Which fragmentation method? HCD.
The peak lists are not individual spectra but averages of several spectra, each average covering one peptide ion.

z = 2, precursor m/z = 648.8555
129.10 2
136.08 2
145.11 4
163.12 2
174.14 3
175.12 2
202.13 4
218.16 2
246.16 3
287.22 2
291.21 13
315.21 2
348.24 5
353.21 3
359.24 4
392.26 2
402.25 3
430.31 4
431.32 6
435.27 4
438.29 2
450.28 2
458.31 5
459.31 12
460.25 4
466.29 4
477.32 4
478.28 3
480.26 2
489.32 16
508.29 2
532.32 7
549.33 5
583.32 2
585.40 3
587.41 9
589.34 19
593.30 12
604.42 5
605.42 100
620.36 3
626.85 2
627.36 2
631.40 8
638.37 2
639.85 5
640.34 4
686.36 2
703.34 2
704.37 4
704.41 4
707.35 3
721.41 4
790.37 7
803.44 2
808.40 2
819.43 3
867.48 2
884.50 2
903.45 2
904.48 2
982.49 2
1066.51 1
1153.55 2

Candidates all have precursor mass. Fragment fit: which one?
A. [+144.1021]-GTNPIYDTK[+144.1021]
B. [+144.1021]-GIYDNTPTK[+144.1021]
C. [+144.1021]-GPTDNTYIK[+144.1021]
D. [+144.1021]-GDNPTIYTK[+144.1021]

Candidate B. Count the b and y ions that match: 4 for A, 12 for B, 2 for C and 3 for D.

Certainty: confident
Annotation: 136.08 [immonium Y], 145.11 [intact tag], 174.14 [a(1)], 202.13 [b(1)], 287.22 [a(2)], 291.21 [y(1)], 315.21 [b(2)], 392.26 [y(2)], 450.28 [a(3)], 478.28 [b(3)], 489.32 [y(3)], 593.30 [b(4)], 639.85 [parent-H2O++], 640.34 [parent-NH3++], 704.41 [y(5)], 707.35 [b(5)], 808.40 [b(6)], 819.43 [y(6)], 982.49 [y(7)]